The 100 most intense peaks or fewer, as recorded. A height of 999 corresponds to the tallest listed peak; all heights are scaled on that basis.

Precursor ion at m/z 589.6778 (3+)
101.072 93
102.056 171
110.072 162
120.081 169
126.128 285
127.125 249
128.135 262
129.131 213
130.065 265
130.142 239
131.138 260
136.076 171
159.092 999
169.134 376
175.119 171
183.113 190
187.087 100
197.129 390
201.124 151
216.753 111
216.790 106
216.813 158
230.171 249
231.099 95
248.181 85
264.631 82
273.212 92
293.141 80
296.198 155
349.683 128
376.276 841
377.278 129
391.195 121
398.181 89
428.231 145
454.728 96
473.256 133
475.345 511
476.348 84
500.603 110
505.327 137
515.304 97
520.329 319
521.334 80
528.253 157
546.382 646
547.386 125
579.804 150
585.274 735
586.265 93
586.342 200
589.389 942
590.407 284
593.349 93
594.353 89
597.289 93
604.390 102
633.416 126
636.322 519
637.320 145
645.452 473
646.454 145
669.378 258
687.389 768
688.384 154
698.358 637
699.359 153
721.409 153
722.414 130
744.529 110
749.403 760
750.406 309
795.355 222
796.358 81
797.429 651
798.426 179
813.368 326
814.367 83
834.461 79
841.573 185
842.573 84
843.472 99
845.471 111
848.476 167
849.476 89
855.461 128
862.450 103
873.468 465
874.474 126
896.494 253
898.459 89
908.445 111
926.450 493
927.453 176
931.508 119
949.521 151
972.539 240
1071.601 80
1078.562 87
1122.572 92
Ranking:
  [+229.1629]-GM[+15.9949]YESLPVVAVK[+229.1629]	almost certain
Monoisotopic mass: 1766.0054 Da | Error: +3.5 ppm | Intensity explained: 32% | Bonds covered: 7 of 11 | Observed mass: 1766.012 Da | Order taken from the database: G1-Y3, E4-S5, P7-V8
Identified fragments: [(376.276, "y1"), (546.382, "y3"), (475.345, "y2"), (926.450, "b6"), (645.452, "y4"), (813.368, "b5"), (126.128, "reporter"), (128.135, "reporter"), (131.138, "reporter"), (127.125, "reporter"), (230.171, "tag ion"), (130.142, "reporter"), (795.355, "b5-H2O"), (129.131, "reporter"), (841.573, "y6"), (927.453, "b6 isotope"), (102.056, "imm. E"), (136.076, "imm. Y"), (296.198, "internal-PVV"), (646.454, "y4 isotope"), (377.278, "y1 isotope"), (547.386, "y3 isotope"), (908.445, "b6-H2O"), (862.450, "b6-CH4SO"), (597.289, "b3"), (1122.572, "b8"), (898.459, "a6"), (476.348, "y2 isotope"), (842.573, "y6 isotope"), (814.367, "b5 isotope"), (796.358, "b5-H2O isotope")]
Probably co-isolated: [+229.1629]-DLGATWVVLGHSER, charge 3, m/z 590.33; its peaks: y1 175.119, y3 391.195, b3 515.304, y4 528.253, y5 585.274, b4 586.342, b5 687.389, y6 698.358, y7 797.429, b6 873.468, y8 896.494, b7 972.539, b8 1071.601

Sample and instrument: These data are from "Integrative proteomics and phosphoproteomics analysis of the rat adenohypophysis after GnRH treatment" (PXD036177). Species of origin: Rattus norvegicus. Protease for the digest: trypsin. Instrument: Q Exactive HF, HCD.